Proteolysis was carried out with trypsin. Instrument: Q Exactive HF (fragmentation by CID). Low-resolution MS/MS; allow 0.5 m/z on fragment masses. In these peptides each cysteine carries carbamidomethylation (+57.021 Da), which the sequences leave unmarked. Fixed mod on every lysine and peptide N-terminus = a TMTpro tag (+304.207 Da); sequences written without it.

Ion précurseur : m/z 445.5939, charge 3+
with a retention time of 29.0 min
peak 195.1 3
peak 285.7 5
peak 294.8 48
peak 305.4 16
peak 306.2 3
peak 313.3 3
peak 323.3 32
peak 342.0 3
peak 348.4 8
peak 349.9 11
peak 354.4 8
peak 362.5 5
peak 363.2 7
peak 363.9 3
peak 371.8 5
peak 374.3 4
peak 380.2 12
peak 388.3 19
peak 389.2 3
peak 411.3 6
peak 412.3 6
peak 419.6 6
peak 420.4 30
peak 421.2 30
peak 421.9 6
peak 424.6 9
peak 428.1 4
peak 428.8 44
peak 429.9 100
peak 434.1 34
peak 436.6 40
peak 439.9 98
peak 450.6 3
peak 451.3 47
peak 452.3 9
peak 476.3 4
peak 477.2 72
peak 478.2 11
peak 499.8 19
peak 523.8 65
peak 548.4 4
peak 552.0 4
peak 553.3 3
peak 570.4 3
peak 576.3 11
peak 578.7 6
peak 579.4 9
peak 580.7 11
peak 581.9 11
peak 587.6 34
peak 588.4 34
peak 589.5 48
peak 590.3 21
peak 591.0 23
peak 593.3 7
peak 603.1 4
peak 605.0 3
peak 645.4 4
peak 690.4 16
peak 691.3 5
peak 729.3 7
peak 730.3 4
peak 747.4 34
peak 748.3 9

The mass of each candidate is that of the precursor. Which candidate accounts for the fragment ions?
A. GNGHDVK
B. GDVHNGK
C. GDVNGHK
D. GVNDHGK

C

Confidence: almost certain
Peak assignments: 429.9 (y5++) | 439.9 (p-H2O+++) | 477.2 (b2) | 294.8 (y2++) | 451.3 (y1) | 747.4 (b5) | 588.4 (y2) | 323.3 (y3++) | 690.4 (b4) | 380.2 (y4++) | 576.3 (b3) | 478.2 (b2 13C) | 452.3 (y1 13C) | 748.3 (b5 13C) | 729.3 (b5-H2O) | 691.3 (b4 13C) | 645.4 (y3) | 548.4 (a3) | 374.3 (b5++) | 570.4 (y2-H2O)